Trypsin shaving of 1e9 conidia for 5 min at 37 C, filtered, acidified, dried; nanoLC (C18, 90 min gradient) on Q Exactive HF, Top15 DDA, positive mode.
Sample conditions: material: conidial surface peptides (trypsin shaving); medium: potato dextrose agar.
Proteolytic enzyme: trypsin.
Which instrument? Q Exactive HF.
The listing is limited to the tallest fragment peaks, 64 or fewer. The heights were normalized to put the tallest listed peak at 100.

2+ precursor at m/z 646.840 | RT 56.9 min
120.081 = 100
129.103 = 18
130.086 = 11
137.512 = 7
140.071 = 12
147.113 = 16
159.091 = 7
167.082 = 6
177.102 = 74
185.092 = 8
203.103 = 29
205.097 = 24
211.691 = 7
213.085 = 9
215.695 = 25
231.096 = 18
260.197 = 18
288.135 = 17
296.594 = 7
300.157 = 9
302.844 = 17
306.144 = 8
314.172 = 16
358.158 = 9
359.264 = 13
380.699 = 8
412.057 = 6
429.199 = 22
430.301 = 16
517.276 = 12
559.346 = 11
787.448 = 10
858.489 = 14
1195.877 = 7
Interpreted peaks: 147.113 -> y1 +K, 260.197 -> y2 +L, 359.264 -> y3 +V, 430.301 -> y4 +A, 559.346 -> y5 +E, 787.448 -> y7 +DL, 858.489 -> y8 +A, 205.097 -> b2 +GF, 306.144 -> b3 +T, 129.103 -> y1-18, 130.086 -> y1-17, 288.135 -> b3-18, 177.102 -> a2, 203.103 -> TE-28 internal, 213.085 -> TE-18 internal, 231.096 -> TE internal, 300.157 -> ADL internal, 314.172 -> LEA internal, 358.158 -> DLE internal, 429.199 -> EADL internal, 120.081 -> immonium F
Putative peptide: GFTEADLEAVLK - very strong, 99%
Modified residues: none | Residues whose order the peaks leave open: G1-F2, D6-L7